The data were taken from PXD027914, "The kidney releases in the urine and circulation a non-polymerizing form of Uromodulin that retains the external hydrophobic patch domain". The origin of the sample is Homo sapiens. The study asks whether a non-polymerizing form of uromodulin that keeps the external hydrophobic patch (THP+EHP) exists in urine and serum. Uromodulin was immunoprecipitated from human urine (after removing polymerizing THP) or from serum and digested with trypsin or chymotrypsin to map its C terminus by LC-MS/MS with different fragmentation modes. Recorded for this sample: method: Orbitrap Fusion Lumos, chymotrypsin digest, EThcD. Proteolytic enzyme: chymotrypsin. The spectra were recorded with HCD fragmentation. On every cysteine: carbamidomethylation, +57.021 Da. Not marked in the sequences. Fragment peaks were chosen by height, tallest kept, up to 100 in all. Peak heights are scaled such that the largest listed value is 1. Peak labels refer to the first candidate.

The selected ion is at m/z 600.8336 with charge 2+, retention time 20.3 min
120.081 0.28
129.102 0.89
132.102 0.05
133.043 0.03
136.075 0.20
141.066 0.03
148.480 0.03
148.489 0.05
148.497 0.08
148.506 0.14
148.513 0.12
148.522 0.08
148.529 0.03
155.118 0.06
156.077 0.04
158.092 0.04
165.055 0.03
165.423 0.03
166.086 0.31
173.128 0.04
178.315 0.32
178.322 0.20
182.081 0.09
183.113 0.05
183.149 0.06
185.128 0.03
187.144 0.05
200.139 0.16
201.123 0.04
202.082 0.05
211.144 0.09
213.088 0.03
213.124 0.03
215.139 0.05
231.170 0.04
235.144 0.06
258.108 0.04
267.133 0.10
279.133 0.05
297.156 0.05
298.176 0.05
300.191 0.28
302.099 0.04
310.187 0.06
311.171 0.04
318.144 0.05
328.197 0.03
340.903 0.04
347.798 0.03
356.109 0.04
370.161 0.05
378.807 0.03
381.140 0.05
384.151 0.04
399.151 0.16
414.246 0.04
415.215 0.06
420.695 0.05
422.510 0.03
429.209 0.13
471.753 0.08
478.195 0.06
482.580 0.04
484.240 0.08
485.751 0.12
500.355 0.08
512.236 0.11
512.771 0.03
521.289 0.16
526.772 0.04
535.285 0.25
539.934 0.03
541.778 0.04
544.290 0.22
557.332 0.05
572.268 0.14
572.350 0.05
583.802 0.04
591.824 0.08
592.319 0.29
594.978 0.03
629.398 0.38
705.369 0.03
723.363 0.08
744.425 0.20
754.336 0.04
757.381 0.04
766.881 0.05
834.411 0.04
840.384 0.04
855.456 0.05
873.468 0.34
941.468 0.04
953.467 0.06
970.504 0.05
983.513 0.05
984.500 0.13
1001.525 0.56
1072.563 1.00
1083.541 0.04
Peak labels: y_9 1072.563, y_8 1001.525, y_5 629.398, y_7 873.468, precursor-17^2 592.319, b_9^2 535.285, y_6 744.425, b_2 200.139, b_5 572.268, y_8-17 984.500, b_7^2 429.209, b_8^2 485.751, precursor-18^2 591.824, y_4 500.355, b_3-18 310.187, b_8-17 953.467, y_1 132.102, y_8-18 983.513, b_2-17 183.113, b_7-17^2 420.695, b_8 970.504, y_7-18 855.456, internal QE 258.108, b_7-17 840.384, y_2 231.170, b_9-17^2 526.772, b_3-17 311.171, b_3 328.197
Assignment: KAQEDERIVL
Posterior probability: 99%
Mods: none; Molecular formula: C51H89N15O18; Theoretical neutral mass: 1199.6510 Da; Precursor error: +1.4 ppm; Explained intensity: 42%; Backbone bonds with an ion: 9 of 9; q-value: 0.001; Source protein: Immunoglobulin J chain (JCHAIN, P01591); Observed mass: 1199.653 Da; Cleavage: one end was not made by the enzyme; Order not fixed by the main ion series: none